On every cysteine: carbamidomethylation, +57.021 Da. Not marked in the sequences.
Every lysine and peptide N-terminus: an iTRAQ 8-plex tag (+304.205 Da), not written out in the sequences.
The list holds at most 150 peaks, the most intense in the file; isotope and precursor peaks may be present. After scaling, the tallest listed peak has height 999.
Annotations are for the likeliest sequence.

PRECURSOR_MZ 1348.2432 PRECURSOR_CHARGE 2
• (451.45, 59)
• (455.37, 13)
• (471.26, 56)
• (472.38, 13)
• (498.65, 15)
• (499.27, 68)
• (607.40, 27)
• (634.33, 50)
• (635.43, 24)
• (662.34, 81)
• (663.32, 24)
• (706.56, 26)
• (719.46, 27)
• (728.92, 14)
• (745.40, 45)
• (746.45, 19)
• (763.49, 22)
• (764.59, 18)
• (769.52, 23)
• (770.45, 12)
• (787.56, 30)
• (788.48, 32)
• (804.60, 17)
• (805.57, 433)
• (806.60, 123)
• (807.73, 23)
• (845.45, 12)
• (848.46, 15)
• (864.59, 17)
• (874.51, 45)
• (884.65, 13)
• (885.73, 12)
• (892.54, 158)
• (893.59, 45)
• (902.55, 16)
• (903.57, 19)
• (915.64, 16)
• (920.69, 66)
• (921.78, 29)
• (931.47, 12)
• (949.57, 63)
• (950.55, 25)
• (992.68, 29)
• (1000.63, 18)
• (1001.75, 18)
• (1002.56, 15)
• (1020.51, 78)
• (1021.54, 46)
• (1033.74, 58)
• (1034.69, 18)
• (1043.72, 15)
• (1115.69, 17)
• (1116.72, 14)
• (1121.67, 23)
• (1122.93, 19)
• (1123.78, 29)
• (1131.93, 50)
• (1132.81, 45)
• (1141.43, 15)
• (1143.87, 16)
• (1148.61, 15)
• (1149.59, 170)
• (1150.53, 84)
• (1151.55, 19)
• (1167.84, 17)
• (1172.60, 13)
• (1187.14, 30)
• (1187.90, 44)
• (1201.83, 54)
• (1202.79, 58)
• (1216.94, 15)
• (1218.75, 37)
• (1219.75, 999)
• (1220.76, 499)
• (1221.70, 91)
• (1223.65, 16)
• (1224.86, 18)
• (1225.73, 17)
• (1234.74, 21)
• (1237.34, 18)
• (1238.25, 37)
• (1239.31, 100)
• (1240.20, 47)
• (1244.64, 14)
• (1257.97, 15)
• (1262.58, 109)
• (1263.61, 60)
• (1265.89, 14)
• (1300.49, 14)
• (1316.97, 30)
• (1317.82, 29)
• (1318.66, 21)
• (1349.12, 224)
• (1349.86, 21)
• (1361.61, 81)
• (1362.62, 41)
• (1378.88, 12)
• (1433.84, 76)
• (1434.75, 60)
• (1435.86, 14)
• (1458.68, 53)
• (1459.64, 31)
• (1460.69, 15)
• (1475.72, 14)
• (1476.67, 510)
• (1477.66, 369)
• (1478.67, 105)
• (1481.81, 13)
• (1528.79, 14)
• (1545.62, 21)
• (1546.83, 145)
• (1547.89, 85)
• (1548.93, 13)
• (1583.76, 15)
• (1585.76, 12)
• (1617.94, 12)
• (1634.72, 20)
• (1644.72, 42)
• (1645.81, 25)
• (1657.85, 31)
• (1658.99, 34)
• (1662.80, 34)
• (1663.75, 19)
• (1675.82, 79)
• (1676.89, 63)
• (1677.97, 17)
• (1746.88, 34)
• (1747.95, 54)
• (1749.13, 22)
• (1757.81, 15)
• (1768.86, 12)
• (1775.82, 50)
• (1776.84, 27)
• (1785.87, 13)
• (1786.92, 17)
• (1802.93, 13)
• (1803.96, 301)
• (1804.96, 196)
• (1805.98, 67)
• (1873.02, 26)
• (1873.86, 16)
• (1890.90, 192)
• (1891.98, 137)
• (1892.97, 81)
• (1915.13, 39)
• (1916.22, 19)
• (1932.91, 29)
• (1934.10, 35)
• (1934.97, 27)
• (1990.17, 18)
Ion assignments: 451.45 = y1; 471.26 = a2; 499.27 = b2; 607.40 = y2; 634.33 = a3; 662.34 = b3; 663.32 = b3 M+1; 706.56 = y3; 745.40 = b4-H2O; 746.45 = b4-H2O M+1; 763.49 = b4; 787.56 = y4-H2O; 788.48 = y4-NH3; 805.57 = y4; 806.60 = y4 M+1; 892.54 = b5; 893.59 = b5 M+1; 920.69 = y5; 921.78 = y5 M+1; 949.57 = b6; 950.55 = b6 M+1; 1020.51 = b7; 1021.54 = b7 M+1; 1033.74 = y6; 1034.69 = y6 M+1; 1149.59 = b8; 1150.53 = b8 M+1; 1201.83 = y8-H2O; 1202.79 = y8-NH3; 1219.75 = y8; 1220.76 = y8 M+1; 1262.58 = b9; 1263.61 = b9 M+1; 1361.61 = b10; 1362.62 = b10 M+1; 1433.84 = y10; 1434.75 = y10 M+1; 1458.68 = b11-H2O; 1459.64 = b11-H2O M+1; 1476.67 = b11; 1477.66 = b11 M+1; 1545.62 = b12-H2O; 1546.83 = y11; 1547.89 = y11 M+1; 1644.72 = b13-H2O; 1645.81 = b13-H2O M+1; 1657.85 = y12-H2O; 1658.99 = y12-NH3; 1662.80 = b13; 1663.75 = b13 M+1; 1675.82 = y12; 1676.89 = y12 M+1; 1746.88 = y13; 1775.82 = b14; 1776.84 = b14 M+1; 1803.96 = y14; 1804.96 = y14 M+1; 1873.02 = b15-H2O; 1873.86 = b15-H2O M+1; 1890.90 = b15; 1891.98 = b15 M+1; 1915.13 = y15-H2O; 1916.22 = y15-H2O M+1; 1932.91 = y15; 1934.10 = y15 M+1
Call: GHYTEGAELVDSVLDVVRK, probability 99%
Modified residues: only the fixed ones
Elemental formula: C105[13C]14H195N31[15N]2O37
Theoretical neutral mass: 2694.4802 Da
Share of listed intensity explained: 75%
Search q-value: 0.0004
Neutral mass: 2694.472 Da
Order taken from the database: G1-H2, S12-V13

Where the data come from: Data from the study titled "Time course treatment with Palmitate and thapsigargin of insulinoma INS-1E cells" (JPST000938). Taxonomy: Rattus rattus. Sample conditions: material: INS-1E insulinoma cells; strain: INS-1E. Proteins were cut into peptides with trypsin. Run on LTQ Orbitrap Velos, fragmented with CID. Low-resolution MS/MS; allow 0.5 m/z on fragment masses.